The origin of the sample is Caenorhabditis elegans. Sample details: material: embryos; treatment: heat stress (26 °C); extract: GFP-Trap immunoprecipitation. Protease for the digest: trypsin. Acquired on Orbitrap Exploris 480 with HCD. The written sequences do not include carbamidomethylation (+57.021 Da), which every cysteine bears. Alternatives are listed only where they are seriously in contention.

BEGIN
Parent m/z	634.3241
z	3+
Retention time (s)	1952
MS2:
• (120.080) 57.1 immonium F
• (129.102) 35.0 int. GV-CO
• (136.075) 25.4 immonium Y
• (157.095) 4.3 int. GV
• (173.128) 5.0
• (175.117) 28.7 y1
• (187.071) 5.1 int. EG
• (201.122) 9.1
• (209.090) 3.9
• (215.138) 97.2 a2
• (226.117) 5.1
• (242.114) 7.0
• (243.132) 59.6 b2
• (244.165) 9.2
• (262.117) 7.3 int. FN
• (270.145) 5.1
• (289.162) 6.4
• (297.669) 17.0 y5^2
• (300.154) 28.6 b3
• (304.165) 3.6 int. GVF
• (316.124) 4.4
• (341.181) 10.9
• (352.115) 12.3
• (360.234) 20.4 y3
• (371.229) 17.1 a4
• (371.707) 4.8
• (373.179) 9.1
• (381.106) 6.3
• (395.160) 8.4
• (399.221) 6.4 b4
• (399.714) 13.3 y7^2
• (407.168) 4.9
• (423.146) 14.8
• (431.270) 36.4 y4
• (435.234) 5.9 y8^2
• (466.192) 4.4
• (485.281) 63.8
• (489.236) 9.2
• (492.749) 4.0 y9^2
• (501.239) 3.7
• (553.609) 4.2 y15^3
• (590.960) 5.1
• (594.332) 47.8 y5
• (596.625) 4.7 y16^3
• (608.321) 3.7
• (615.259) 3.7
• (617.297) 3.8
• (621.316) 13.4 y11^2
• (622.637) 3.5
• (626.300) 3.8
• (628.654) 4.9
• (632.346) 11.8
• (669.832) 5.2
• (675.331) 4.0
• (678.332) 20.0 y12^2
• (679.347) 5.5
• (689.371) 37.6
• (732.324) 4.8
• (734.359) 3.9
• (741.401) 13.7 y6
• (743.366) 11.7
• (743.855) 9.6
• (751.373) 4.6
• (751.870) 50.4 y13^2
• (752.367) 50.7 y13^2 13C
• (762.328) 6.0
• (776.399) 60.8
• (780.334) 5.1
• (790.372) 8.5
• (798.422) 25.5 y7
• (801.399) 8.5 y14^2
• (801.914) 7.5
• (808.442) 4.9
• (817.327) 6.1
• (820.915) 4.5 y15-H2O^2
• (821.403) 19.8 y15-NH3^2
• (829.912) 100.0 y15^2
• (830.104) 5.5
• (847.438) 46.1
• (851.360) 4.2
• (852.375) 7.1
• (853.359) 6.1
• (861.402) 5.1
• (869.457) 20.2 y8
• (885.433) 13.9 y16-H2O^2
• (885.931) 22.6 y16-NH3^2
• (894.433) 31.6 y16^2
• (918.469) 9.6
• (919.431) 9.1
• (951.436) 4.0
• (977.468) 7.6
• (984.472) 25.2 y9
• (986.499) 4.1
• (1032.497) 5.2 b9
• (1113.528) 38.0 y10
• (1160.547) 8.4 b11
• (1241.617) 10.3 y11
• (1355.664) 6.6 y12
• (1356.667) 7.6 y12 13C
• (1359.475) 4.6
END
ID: LEGVFNKEDAGFYAGKR
Estimated probability: 0.99
Mods: none
Calculated monoisotopic mass: 1899.9479 Da
Cleavages seen: 15 of 16
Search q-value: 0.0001
Order not shown by the fragments: G15-K16